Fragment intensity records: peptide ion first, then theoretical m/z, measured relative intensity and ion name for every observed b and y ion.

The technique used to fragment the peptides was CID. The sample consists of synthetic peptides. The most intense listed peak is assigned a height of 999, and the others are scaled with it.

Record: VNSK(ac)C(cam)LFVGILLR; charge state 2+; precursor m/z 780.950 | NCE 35
288.203 (100) "y2"
301.151 (20) "b3"
335.734 (20) "y6^2+"
401.287 (619) "y3"
409.268 (20) "y7^2+"
471.256 (70) "b4"
495.758 (20) "b8^2+"
514.371 (150) "y4"
524.268 (20) "b9^2+"
571.393 (999) "y5"
631.287 (140) "b5"
637.352 (60) "b11^2+"
670.461 (460) "y6"
674.394 (679) "y11^2+"
693.894 (10) "b12^2+"
731.416 (150) "y12^2+"
744.371 (150) "b6"
817.529 (470) "y7"
891.439 (120) "b7"
930.614 (250) "y8"
990.508 (320) "b8"
1047.529 (50) "b9"
1090.644 (539) "y9"
1160.613 (280) "b10"
1260.750 (50) "y10"
1273.697 (120) "b11"
1347.782 (80) "y11"
1386.781 (90) "b12"

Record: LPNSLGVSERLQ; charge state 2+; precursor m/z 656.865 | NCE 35
211.144 (20) "b2"
260.160 (20) "y2"
325.187 (40) "b3"
366.206 (30) "y6^2+"
412.219 (150) "b4"
416.262 (100) "y3"
451.259 (20) "y8^2+"
494.775 (10) "y9^2+"
525.303 (230) "b5"
527.288 (110) "b10^2+"
545.304 (100) "y4"
551.796 (50) "y10^2+"
582.325 (140) "b6"
583.830 (80) "b11^2+"
600.323 (470) "y11^2+"
632.336 (490) "y5"
681.393 (60) "b7"
731.405 (170) "y6"
768.425 (40) "b8"
788.426 (999) "y7"
897.468 (30) "b9"
901.510 (180) "y8"
988.542 (150) "y9"
1053.569 (60) "b10"
1102.585 (150) "y10"
1166.653 (110) "b11"

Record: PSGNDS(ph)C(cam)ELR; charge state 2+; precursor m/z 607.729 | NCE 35
288.203 (40) "y2"
356.156 (10) "b4"
471.183 (60) "b5"
515.687 (20) "y8^2+"
559.203 (999) "y9^2+"
577.276 (60) "y4"
744.275 (50) "y5"
927.255 (10) "b8"
1030.366 (20) "y8"
1117.398 (10) "y9"

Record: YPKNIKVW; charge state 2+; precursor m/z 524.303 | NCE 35
205.097 (250) "y1"
261.123 (70) "b2"
304.166 (210) "y2"
372.724 (110) "b6^2+"
389.218 (80) "b3"
394.245 (999) "y6^2+"
422.258 (899) "b7^2+"
432.261 (100) "y3"
442.771 (619) "y7^2+"
503.261 (100) "b4"
545.345 (50) "y4"
616.345 (130) "b5"
659.388 (210) "y5"
744.440 (340) "b6"
787.482 (170) "y6"
843.509 (360) "b7"
884.535 (50) "y7"

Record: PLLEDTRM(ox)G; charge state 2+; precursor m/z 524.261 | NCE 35
211.144 (280) "b2"
223.075 (10) "y2"
324.228 (180) "b3"
379.176 (40) "y3"
413.227 (50) "b7^2+"
419.192 (40) "y7^2+"
453.271 (250) "b4"
475.734 (80) "y8^2+"
480.223 (490) "y4"
486.745 (220) "b8^2+"
568.298 (250) "b5"
595.250 (280) "y5"
669.345 (30) "b6"
724.293 (460) "y6"
825.446 (60) "b7"
837.377 (999) "y7"
950.461 (120) "y8"

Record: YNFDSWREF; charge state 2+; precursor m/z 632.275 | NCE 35
278.114 (659) "b2"
295.129 (70) "y2"
319.158 (20) "y4^2+"
420.188 (10) "y6^2+"
425.182 (200) "b3"
451.230 (420) "y3"
485.214 (140) "b7^2+"
493.722 (50) "y7^2+"
540.209 (260) "b4"
549.736 (519) "b8^2+"
550.743 (120) "y8^2+"
637.309 (110) "y4"
724.341 (529) "y5"
813.320 (60) "b6"
839.368 (649) "y6"
969.421 (240) "b7"
986.437 (999) "y7"
1098.464 (100) "b8"
1100.480 (50) "y8"

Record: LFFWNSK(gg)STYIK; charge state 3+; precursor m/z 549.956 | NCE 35
260.197 (20) "y2"
261.160 (170) "b2"
408.228 (30) "b3"
423.260 (10) "y3"
427.243 (30) "y6^2+"
470.759 (50) "y7^2+"
519.264 (30) "b7^2+"
524.308 (40) "y4"
527.780 (80) "y8^2+"
594.307 (10) "b4"
611.340 (120) "y5"
620.820 (120) "y9^2+"
694.835 (999) "b10^2+"
708.350 (20) "b5"
767.888 (250) "y11^2+"
1054.553 (20) "y8"

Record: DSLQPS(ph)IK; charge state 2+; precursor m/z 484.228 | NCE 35
147.113 (20) "y1"
203.066 (50) "b2"
260.197 (30) "y2"
316.150 (170) "b3"
326.657 (40) "y5^2+"
383.199 (90) "y6^2+"
426.715 (509) "y7^2+"
427.195 (100) "y3"
444.209 (480) "b4"
524.248 (999) "y4"
541.262 (20) "b5"
652.307 (150) "y5"
708.260 (10) "b6"
765.391 (80) "y6"
821.344 (30) "b7"

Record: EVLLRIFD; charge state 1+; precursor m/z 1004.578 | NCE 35
342.202 (50) "b3"
455.286 (30) "b4"
550.298 (40) "y4"
611.388 (310) "b5"
663.382 (30) "y5"
724.472 (100) "b6"
776.466 (50) "y6"
871.540 (999) "b7"
875.535 (509) "y7"

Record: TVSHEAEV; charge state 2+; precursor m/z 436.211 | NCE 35
201.123 (240) "b2"
247.129 (40) "y2"
313.151 (30) "b6^2+"
377.672 (390) "b7^2+"
425.214 (40) "b4"
554.257 (80) "b5"
625.294 (200) "b6"
671.299 (629) "y6"
754.337 (999) "b7"